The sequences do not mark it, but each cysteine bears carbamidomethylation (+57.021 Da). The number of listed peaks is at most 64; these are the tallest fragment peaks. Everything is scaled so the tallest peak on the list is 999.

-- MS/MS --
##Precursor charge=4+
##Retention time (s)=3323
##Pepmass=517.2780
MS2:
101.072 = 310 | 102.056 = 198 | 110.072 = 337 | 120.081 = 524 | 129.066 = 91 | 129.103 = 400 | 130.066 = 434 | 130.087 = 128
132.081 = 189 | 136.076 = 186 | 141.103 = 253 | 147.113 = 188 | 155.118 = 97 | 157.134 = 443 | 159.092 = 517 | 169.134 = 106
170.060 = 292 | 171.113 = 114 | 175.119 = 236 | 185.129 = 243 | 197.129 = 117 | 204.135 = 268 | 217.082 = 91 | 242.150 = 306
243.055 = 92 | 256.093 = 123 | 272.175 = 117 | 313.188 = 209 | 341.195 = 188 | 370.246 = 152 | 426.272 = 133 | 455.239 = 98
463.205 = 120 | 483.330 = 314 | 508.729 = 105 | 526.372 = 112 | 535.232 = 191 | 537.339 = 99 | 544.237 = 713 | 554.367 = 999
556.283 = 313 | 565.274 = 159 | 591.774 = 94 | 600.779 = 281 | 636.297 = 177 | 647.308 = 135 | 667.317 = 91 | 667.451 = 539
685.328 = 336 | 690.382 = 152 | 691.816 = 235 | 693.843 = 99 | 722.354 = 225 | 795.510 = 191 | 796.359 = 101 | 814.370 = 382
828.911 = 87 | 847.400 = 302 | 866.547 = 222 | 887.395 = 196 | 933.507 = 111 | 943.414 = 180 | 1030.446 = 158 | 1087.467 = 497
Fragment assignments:
y1 +K 147.113
y2 +G 204.135
y3 +H 341.195
y4 +N 455.239
y5 +T 556.283
y6 +E 685.328
y7 +E 814.370
y8 +E 943.414
y9 +S 1030.446
y10 +G 1087.467
y10 2+ 544.237
y11 2+ +L 600.779
y12 2+ +A 636.297
b3 +KLQ 370.246
b4 +L 483.330
b5 +A 554.367
b6 +L 667.451
b7 +Q 795.510
b8 +A 866.547
y1-H2O 129.103
y1-NH3 130.087
y6-H2O 667.317
y7-H2O 796.359
y8-H2O 2+ 463.205
y10-H2O 2+ 535.232
y11-H2O 2+ 591.774
y13-NH3 2+ 691.816
b5-NH3 537.339
a5 526.372
LA-CO internal 157.134
LG internal 171.113
LA internal 185.129
SE internal 217.082
LQ internal 242.150
QLA internal 313.188
LQLA internal 426.272
Q immonium 101.072
E immonium 102.056
H immonium 110.072
Peptide candidates:
1) KLQLALQALGSEEETNHGK (prob. 99%)
PTMs: none
Elemental formula: C88H148N26O31
Mass error: +1.2 ppm
Matched intensity: 67%
Protein: Liprin-beta-1 (PPFIBP1, Q86W92)
Position in protein: 700-718
Organism: Homo sapiens

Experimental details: This sample is of Homo sapiens origin. Protease for the digest: trypsin. The experiment used HCD for fragmentation.